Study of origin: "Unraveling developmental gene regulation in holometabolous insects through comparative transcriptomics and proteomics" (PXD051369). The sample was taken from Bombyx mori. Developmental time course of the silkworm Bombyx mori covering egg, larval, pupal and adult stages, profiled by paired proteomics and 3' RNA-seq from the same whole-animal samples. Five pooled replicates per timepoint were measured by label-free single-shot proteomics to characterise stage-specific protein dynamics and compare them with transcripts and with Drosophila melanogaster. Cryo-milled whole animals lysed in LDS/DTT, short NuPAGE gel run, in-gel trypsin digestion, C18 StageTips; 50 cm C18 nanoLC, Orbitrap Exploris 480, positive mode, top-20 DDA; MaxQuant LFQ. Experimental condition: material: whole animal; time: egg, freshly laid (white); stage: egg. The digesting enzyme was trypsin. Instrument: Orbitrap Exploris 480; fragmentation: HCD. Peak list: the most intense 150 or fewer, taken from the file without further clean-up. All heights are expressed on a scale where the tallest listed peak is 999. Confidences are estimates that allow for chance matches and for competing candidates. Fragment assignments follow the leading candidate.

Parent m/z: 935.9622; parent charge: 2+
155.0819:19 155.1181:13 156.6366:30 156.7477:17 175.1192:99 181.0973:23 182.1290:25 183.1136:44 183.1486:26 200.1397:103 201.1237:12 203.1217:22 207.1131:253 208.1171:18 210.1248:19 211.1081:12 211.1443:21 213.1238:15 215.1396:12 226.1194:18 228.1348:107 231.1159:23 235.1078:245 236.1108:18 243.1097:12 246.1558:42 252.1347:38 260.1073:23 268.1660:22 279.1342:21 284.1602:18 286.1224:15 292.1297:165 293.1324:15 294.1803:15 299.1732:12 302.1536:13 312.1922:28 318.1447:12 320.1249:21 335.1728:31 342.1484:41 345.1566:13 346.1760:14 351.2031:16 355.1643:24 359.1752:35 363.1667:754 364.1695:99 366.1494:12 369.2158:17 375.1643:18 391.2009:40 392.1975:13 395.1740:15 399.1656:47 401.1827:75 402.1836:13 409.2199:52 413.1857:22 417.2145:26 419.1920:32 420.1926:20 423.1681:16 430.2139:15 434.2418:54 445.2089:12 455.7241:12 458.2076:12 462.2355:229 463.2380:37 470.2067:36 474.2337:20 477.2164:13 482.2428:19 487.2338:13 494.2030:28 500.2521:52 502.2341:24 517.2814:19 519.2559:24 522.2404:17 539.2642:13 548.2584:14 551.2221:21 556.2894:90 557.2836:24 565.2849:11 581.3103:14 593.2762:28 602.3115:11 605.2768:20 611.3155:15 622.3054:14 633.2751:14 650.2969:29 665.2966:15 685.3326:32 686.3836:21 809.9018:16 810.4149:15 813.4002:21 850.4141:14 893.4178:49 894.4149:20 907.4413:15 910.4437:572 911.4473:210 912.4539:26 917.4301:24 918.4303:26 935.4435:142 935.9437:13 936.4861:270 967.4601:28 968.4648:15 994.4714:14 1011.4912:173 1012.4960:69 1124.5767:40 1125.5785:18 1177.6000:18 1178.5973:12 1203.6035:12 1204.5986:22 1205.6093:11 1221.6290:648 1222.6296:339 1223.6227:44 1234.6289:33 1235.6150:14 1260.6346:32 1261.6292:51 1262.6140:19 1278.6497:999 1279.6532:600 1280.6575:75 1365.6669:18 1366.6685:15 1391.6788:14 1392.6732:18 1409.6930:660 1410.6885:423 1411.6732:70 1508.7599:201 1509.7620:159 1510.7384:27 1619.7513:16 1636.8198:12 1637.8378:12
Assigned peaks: 175.1192 y1 +R, 246.1558 y2 +A, 409.2199 y3 +Y, 556.2894 y4 +F, 685.3326 y5 +E, 910.4437 y7 +PQ, 1011.4912 y8 +T, 1124.5767 y9 +L, 1221.6290 y10 +P, 611.3155 y10++, 1278.6497 y11 +G, 1409.6930 y12 +M, 1508.7599 y13 +V, 1636.8198 y14 +Q, 235.1078 b2 +AY, 363.1667 b3 +Q, 462.2355 b4 +V, 593.2762 b5 +M, 650.2969 b6 +G, 392.1975 y3-NH3, 539.2642 y4-NH3, 893.4178 y7-NH3, 994.4714 y8-NH3, 1204.5986 y10-NH3, 602.3115 y10-H2O++, 1260.6346 y11-H2O, 1261.6292 y11-NH3, 1391.6788 y12-H2O, 1392.6732 y12-NH3, 809.9018 y14-H2O++, 345.1566 b3-H2O, 445.2089 b4-NH3, 633.2751 b6-NH3, 207.1131 a2, 335.1728 a3, 434.2418 a4, 565.2849 a5, 622.3054 a6, 155.0819 internal GP, 183.1486 internal PL-CO, 200.1397 internal QV-CO, 203.1217 internal VM-CO, 211.1443 internal PL, 215.1396 internal LT, 226.1194 internal PQ, 228.1348 internal QV, 231.1159 internal VM, 268.1660 internal GPL, 286.1224 internal MGP, 292.1297 internal YQ, 294.1803 internal PLT-H2O, 312.1922 internal PLT, 355.1643 internal PQE, 359.1752 internal QVM, 369.2158 internal GPLT, 391.2009 internal YQV, 502.2341 internal PQEF, 522.2404 internal YQVM, 665.2966 internal PQEFY, 208.1171 a2 M+1, 236.1108 b2 M+1, 293.1324 internal YQ M+1, 364.1695 b3 M+1, 463.2380 b4 M+1, 894.4149 y7-NH3 M+1, 911.4473 y7 M+1, 912.4539 y7 M+2, 1012.4960 y8 M+1, 1125.5785 y9 M+1, 1205.6093 y10-NH3 M+1, 1222.6296 y10 M+1, 1223.6227 y10 M+2, 1279.6532 y11 M+1, 1280.6575 y11 M+2, 1410.6885 y12 M+1, 1509.7620 y13 M+1
ID: AYQVMGPLTPQEFYAR
Conf.: secure
Runners-up: nothing close
Formula: C86H127N21O24S
Precursor error: +0.8 ppm
Intensity explained: 81%
Backbone bonds with an ion: 13 of 15
Neutral mass: 1869.910 Da
Order not fixed by the main ion series: A1-Y2, P10-Q11